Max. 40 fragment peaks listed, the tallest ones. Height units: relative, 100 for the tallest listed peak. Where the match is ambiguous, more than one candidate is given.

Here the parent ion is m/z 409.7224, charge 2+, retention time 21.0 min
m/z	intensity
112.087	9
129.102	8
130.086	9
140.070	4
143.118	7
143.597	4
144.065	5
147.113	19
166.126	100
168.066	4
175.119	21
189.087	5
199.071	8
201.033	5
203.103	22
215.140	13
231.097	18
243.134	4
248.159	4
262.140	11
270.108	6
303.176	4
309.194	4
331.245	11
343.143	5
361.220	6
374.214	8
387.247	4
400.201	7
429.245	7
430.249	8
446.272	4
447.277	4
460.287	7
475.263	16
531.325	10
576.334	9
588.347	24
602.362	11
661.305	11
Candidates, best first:
  TEGAQGKK (confidence 98%)
Mods: none
Molecular formula: C33H59N11O13
Monoisotopic mass: 817.4294 Da
Precursor error: +1.1 ppm
Explained intensity: 27%
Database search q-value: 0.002
From protein: Ribosome-binding protein 1 (RRBP1, Q9P2E9)
Residues: 522-529
Species: Homo sapiens
Measured neutral mass: 817.430 Da
Order not shown by the fragments: T1-E2, Q5-K7
Annotated peaks: 129.102 (y1-H2O+), 130.086 (y1-NH3+), 147.113 (y1+), 203.103 (a2+), 231.097 (b2+), 270.108 (b3-H2O+), 460.287 (y4+), 531.325 (y5+), 588.347 (y6+)

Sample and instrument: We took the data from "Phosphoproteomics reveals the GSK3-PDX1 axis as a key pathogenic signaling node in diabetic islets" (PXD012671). Organisms in this study: Homo sapiens and Mus musculus. Experimental condition: material: pancreatic islets. The protein sample was treated with trypsin for digestion. Run on Q Exactive, fragmented with HCD.